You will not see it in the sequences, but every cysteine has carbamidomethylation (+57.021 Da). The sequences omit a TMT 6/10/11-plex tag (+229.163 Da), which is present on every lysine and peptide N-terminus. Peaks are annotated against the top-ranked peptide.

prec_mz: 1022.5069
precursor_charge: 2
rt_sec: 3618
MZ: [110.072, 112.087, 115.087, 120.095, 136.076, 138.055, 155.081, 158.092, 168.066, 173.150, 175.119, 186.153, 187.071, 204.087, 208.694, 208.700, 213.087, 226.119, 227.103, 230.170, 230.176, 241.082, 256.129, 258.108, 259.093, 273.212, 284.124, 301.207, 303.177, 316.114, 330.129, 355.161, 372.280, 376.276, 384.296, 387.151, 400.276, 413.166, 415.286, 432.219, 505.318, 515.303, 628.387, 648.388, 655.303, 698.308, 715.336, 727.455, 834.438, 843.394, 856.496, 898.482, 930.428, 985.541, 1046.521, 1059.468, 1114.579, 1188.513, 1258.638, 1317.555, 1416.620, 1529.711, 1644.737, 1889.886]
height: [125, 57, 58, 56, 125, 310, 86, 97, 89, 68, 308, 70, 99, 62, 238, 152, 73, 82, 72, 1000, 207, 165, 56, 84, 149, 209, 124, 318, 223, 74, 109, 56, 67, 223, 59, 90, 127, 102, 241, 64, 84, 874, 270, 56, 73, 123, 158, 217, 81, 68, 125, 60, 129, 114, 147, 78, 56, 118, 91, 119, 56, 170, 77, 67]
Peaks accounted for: 175.119 -> y1 +R, 303.177 -> y2 +Q, 432.219 -> y3 +E, 715.336 -> y6 +PGE, 843.394 -> y8 +GA, 930.428 -> y9 +S, 1059.468 -> y10 +E, 1188.513 -> y11 +E, 1317.555 -> y12 +E, 1416.620 -> y13 +V, 1529.711 -> y14 +L, 1644.737 -> y15 +D, 301.207 -> b1 +A, 400.276 -> b2 +V, 515.303 -> b3 +D, 628.387 -> b4 +L, 727.455 -> b5 +V, 856.496 -> b6 +E, 985.541 -> b7 +E, 1114.579 -> b8 +E, 1258.638 -> b10 +SG, 158.092 -> y1-NH3, 698.308 -> y6-NH3, 273.212 -> a1, 372.280 -> a2, 155.081 -> int(PG), 187.071 -> int(GE), 226.119 -> int(GAP), 241.082 -> int(EE-H2O), 258.108 -> int(EQ), 259.093 -> int(EE), 284.124 -> int(PGE), 316.114 -> int(GEE), 355.161 -> int(APGE), 387.151 -> int(EEQ), 413.166 -> int(PGEE), 112.087 -> immonium R-NH3, 230.170 -> tag ion
Best hit: AVDLVEEESGAPGEEQR
Posterior probability: 99%
PTMs: only the fixed ones
Elemental formula: C82[13C]4H139N22[15N]O34
Monoisotopic mass: 2042.9959 Da
Explained intensity: 68%
Backbone bonds with an ion: 14 of 16
Source protein: Pre-mRNA-splicing factor ATP-dependent RNA helicase DHX16 (DHX16, O60231)
Residues: 311-327
Neutral mass: 2042.999 Da
Residues whose order the peaks leave open: P12-E14

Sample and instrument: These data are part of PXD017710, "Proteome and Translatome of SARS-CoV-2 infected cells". Taxonomy: Homo sapiens. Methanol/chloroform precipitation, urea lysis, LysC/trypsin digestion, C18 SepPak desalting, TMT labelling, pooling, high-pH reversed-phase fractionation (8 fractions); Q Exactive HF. Sample conditions: run type: fraction series; material: cells; fraction: 1. Digestion enzyme: trypsin. Run on Q Exactive HF, fragmented with HCD.